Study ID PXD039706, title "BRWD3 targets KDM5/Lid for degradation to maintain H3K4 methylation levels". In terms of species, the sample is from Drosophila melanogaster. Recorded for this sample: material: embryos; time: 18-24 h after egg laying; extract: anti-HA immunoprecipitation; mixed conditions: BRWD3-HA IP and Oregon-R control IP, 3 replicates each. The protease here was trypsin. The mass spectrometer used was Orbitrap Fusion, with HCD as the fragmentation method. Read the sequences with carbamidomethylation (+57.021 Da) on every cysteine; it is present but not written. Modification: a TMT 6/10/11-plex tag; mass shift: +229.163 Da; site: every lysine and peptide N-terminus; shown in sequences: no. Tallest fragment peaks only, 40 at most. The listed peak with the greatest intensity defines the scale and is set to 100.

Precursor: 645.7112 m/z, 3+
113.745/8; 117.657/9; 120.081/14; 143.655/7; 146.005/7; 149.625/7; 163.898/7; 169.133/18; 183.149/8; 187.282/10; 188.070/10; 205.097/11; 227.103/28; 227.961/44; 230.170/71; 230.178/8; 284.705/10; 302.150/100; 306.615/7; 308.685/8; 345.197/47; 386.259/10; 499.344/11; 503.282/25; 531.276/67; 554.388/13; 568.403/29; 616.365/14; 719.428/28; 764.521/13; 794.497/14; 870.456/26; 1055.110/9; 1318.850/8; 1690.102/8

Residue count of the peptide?
A total of 12 residues.

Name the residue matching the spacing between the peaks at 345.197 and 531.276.
The gap equals 186.079 and corresponds to tryptophan (W), which has a residue mass of 186.079.

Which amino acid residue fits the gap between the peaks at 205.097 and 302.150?
The residue matching the gap of 97.053 is proline (P), residue mass 97.053.

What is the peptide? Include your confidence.
DWLPEPLKPVPW (confidence 0.99)

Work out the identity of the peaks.
y1 = 205.097, PE internal = 227.103, intact tag = 230.170, y2 = 302.150, b1 = 345.197, a2 = 503.282, b2 = 531.276, KPV internal = 554.388, PLK internal = 568.403, a3 = 616.365, b8^2 = 719.428, PLKPV internal = 764.521, PEPLK internal = 794.497, b5 = 870.456

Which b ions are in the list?
b1, b2, b5 and b8.

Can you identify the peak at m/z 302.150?
The annotation at m/z 302.150 is y2, which stands for the last 2 residues (PW), charge 1+.

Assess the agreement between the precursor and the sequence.
The error is +2.4 ppm relative to the theoretical m/z of 645.7097.